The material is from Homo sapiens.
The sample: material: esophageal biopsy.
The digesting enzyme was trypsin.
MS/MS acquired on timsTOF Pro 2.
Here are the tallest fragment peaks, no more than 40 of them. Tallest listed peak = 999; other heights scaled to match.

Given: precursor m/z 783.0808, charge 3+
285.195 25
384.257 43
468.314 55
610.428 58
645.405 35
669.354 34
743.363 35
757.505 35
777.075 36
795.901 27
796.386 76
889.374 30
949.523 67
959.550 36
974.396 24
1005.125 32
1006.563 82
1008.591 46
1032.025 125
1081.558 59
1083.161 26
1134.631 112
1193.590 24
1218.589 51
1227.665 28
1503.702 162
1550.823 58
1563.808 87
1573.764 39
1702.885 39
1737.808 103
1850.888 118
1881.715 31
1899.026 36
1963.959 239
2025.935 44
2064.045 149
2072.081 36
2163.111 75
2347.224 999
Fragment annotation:
y5 645.41
y10 1218.59
y13 +DGL 1503.70
y15 +FS 1737.81
y16 +L 1850.89
y17 +L 1963.96
y18++ +V 1032.03
y19++ +V 1081.56
b3 +GKV 285.20
b4 +V 384.26
b6 +LL 610.43
b7 +F 757.51
b9 +SD 959.55
b16 1702.89
y13-H2O++ 743.36
b12-NH3 1227.67
precursor-H2O+++ 777.08
precursor 2347.22
Ranked matches: {"GKVVLLFSDGLDDDVEKLEQK": 0.99}
PTMs: none
Monoisotopic mass: 2346.2319 Da
Mass error: -4.8 ppm
Cleavages seen: 10 of 20
Taxon: Homo sapiens
Observed mass: 2346.221 Da
Stretches of unproven order: G1-K2, G10-L11, D12-E16, K17-K21